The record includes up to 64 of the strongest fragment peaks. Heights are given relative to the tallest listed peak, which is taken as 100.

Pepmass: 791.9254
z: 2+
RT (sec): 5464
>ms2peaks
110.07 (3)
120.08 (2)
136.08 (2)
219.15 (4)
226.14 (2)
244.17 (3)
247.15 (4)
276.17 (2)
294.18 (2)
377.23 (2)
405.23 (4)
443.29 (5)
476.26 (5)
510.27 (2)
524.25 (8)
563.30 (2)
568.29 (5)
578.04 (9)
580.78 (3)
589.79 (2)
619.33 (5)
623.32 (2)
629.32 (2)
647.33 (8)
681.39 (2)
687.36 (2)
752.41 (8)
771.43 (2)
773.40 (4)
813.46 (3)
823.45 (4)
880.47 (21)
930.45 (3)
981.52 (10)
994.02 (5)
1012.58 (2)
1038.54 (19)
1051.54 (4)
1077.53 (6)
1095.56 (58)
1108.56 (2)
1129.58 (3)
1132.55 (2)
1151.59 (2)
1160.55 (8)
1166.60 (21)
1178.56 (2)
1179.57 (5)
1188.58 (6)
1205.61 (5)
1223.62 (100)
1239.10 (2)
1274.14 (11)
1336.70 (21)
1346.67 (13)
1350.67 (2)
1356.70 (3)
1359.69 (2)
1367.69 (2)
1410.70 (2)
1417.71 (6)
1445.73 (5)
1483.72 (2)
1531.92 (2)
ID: VFIGAGGTGAALYVMR
Estimated confidence: secure, 99%
Modified residues: none
Elemental formula: C72H115N19O19S
Monoisotopic mass: 1581.8337 Da
Backbone bonds with an ion: 11 of 15
Protein's organism: Mus musculus
Peptide ends: one end was not made by the enzyme
Order taken from the database: V1-F2, A11-L12, V14-R16
Fragment ions: 120.08 Imm-F | 136.08 Imm-Y | 219.15 a2 | 247.15 b2 | 405.23 y3 | 568.29 y4 | 752.41 y6 | 823.45 y7 | 880.47 y8 | 981.52 y9 | 1038.54 y10 | 1095.56 y11 | 1166.60 y12 | 1205.61 y13-H2O | 1223.62 y13 | 1336.70 y14

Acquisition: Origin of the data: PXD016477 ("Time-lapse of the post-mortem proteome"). Species: Mus musculus. Sample conditions: strain: CBB6F1; material: mandible (dentary); genotype: wild type; treatment: post-mortem at 21 °C; time: 24 h post-mortem. enzyme=trypsin. Spectrometer: Q Exactive.